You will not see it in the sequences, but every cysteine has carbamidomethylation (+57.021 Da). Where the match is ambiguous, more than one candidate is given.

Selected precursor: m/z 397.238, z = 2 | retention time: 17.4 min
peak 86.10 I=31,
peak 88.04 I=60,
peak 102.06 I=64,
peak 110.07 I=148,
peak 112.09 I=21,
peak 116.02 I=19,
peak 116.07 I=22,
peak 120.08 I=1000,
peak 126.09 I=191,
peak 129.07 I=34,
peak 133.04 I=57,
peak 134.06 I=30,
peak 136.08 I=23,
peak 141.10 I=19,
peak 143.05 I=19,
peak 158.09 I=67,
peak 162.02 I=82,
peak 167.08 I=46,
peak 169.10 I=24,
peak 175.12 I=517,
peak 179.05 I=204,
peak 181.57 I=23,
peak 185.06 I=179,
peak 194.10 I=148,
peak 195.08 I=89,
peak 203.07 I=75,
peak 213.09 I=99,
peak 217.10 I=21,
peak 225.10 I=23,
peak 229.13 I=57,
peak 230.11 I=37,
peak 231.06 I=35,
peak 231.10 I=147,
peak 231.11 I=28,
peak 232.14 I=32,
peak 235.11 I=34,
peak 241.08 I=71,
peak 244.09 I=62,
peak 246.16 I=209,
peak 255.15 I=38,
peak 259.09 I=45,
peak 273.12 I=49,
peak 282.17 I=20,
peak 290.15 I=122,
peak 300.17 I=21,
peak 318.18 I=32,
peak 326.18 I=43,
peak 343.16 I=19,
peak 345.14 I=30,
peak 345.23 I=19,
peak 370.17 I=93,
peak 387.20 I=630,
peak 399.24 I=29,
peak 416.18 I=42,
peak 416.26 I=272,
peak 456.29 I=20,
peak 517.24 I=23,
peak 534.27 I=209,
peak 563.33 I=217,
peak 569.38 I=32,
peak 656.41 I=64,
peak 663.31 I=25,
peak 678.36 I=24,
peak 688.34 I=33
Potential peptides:
- HSILAPR (confidence 95%)
Cleavages seen: 4 of 6
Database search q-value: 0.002
Protein: Protein JSN1 (JSN1, P47135)
Location: 795-801
Protein's organism: Saccharomyces cerevisiae
Precursor neutral mass: 792.461 Da
Order taken from the database: L4-P6
Fragment assignments: y1 = 175.12 | imm(H) = 110.07 | y1-NH3 = 158.09 | y6 = 656.41 | y3-NH3 = 326.18 | y2-NH3 = 255.15 | y5 = 569.38 | imm(L/I) = 86.10 | b2 = 225.10 | imm(R-NH3) = 112.09 | y4 = 456.29

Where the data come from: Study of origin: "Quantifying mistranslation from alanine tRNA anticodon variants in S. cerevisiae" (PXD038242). Sample: Saccharomyces cerevisiae. Sample details: material: cells; medium: medium lacking leucine and uracil. Protein digestion was performed with trypsin. The spectra come from Orbitrap Eclipse, and fragmentation was by HCD.